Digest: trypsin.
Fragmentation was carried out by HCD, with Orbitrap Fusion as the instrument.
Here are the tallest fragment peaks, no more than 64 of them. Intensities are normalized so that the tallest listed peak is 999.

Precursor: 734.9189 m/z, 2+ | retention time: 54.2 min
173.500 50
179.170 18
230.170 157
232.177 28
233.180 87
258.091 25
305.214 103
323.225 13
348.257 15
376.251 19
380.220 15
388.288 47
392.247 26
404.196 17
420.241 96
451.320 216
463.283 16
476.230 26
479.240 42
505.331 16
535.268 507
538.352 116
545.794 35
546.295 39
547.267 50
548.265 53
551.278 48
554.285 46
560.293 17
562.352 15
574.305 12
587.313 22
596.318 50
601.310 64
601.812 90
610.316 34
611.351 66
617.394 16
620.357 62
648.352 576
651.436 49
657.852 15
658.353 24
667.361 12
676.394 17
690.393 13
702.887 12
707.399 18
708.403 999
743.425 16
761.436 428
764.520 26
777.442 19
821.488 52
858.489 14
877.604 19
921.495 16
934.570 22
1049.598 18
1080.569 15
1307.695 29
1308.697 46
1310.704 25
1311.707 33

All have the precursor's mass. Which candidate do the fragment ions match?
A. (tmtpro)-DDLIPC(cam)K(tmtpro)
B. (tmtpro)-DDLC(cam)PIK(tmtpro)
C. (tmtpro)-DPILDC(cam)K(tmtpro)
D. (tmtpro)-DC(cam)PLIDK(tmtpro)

Choice A, (tmtpro)-DDLIPC(cam)K(tmtpro). b and y ions matched in the spectrum: 11 for A, 7 for B, 5 for C and 3 for D.

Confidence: high, 99%
Fragment annotation: 451.320 (y1) | 611.351 (y2) | 708.403 (y3) | 821.488 (y4) | 934.570 (y5) | 1049.598 (y6) | 420.241 (b1) | 535.268 (b2) | 648.352 (b3) | 761.436 (b4) | 858.489 (b5) | 690.393 (y3-H2O) | 743.425 (b4-H2O) | 392.247 (a1) | 620.357 (a3) | 258.091 (internal PC(cam)) | 305.214 (whole tag)